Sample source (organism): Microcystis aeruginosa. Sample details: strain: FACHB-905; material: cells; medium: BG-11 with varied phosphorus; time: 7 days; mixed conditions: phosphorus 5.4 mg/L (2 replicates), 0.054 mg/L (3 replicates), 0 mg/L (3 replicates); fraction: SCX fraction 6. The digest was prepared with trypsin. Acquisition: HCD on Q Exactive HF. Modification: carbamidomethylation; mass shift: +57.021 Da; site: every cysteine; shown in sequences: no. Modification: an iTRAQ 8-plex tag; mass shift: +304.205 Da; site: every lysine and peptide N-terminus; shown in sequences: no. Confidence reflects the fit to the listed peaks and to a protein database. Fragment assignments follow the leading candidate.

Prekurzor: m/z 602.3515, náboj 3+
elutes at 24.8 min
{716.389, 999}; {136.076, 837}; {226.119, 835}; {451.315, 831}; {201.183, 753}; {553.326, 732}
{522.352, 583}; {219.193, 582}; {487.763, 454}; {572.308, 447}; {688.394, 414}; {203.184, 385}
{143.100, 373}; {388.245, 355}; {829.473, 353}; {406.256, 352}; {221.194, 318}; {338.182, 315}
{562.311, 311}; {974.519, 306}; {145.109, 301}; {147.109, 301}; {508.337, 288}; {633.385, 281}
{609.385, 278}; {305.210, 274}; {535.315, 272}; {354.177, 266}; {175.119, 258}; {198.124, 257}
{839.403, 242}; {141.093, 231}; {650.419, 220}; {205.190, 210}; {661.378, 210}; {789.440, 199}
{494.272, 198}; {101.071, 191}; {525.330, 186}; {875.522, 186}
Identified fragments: y1 +K (451.32), y2 +A (522.35), y5 +PQQ (875.52), b1 +T (406.26), b2 +F (553.33), b3 +Y (716.39), b4 +L (829.47), y3-NH3 (633.39), b2-H2O (535.32), a2 (525.33), a3 (688.39), internal PQ-CO (198.12), internal PQ (226.12), internal PQQ (354.18), imm Q (101.07), imm Y (136.08), cleaved tag (305.21)
Possible sequences:
* TFYLTPQQAK (99%)
Modifications: only the fixed ones | Elemental formula: C70[13C]14H133N19[15N]2O22 | Calculated mass: 1804.0344 Da | Explained intensity: 51% | Taxon: Microcystis aeruginosa